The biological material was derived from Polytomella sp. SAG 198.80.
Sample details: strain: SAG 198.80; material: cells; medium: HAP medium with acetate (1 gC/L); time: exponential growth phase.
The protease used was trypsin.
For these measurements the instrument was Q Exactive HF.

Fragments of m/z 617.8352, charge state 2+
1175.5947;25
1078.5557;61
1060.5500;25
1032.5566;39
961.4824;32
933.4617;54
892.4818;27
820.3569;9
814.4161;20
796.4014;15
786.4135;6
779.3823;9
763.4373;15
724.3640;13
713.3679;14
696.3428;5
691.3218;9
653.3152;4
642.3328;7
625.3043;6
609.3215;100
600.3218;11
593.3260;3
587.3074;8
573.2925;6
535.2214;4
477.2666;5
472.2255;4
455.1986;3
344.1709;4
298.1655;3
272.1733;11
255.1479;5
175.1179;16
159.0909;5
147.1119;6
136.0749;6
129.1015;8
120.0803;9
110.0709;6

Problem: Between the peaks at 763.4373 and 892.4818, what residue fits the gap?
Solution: The gap amounts to 129.0445; the matching residue is glutamate (E) at residue mass 129.0426.

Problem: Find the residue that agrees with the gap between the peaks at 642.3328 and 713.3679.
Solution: The spacing of 71.0351 matches alanine (A), whose residue mass is 71.0371.

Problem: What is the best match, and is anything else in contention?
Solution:
1) RWEAVATFVR (99%)

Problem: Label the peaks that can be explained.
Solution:
120.0803: F immonium
159.0909: W immonium
175.1179: y1
455.1986: b3-NH3
472.2255: b3
609.3215: prec-NH3++
625.3043: b5-NH3
642.3328: b5
696.3428: b6-NH3
713.3679: b6
763.4373: y7
796.4014: b7-H2O
814.4161: b7
892.4818: y8
961.4824: b8
1032.5566: a9
1060.5500: b9
1078.5557: y9

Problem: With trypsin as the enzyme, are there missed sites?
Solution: Cleavage was missed after R1, for a total of 1.

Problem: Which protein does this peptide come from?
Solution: DnaJ homolog subfamily C member 2 (PPAR00522_LOCUS4686, A0A7S0USX6, Polytomella parva), residues 502 to 511.